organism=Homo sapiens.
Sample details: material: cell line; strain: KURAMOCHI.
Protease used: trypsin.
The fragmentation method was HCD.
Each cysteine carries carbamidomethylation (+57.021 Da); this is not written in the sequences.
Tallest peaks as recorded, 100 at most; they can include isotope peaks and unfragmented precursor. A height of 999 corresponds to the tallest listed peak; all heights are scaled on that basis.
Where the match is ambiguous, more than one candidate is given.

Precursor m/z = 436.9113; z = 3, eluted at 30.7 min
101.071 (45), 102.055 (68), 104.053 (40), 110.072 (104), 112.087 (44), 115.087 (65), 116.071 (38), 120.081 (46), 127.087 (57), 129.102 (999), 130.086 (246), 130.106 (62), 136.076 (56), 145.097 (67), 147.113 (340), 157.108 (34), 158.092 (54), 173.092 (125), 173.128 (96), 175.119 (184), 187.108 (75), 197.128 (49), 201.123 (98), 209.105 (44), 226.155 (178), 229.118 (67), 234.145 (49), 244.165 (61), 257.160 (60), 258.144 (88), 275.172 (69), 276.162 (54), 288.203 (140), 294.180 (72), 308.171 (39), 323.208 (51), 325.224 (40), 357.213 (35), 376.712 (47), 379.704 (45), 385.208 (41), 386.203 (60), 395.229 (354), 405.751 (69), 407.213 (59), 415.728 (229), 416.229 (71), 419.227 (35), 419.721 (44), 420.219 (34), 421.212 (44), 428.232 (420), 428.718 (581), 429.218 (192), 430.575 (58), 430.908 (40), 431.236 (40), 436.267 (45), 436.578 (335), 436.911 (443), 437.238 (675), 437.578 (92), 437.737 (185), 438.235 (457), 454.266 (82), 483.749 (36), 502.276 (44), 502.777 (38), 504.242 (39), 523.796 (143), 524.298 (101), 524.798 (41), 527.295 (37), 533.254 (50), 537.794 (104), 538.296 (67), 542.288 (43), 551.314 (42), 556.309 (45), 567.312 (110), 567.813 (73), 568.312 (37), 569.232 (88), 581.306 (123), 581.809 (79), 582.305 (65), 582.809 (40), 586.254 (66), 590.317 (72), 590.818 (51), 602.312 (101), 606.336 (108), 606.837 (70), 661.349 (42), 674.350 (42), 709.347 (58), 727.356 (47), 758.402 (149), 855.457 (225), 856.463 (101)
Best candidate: PKVEPPKEEQK - near certain
Modifications: none
Elemental formula: C58H97N15O19
Theoretical neutral mass: 1307.7085 Da
Bonds covered: 9 of 10
Source protein: Heat shock 70 kDa protein 4 (HSPA4, P34932)
Location: 788-798
Species: Homo sapiens
Stretches of unproven order: none
Annotated peaks:
y1-H2O	129.102
prec+++	436.911
y7++	428.232
y1	147.113
y1-NH3	130.086
y7	855.457
b2	226.155
y6	758.402
y10++	606.336
y7 M+1	856.463
y2-NH3	258.144
b4	454.266
y10++ M+1	606.837
y2	275.172
E immonium	102.055
y1-H2O M+1	130.106
y3-H2O	386.203
y2-H2O	257.160
int PPKEEQ	709.347
b5++	276.162
int PPK	323.208
y4	533.254
y6++	379.704
Q immonium	101.071
y7-NH3++	419.721
y9++	542.288
y5	661.349
b5	551.314
prec-NH3+++	431.236
b3	325.224
y8-H2O++	483.749
y7-H2O++	419.227
int KVE	357.213
y7-NH3++ M+1	420.219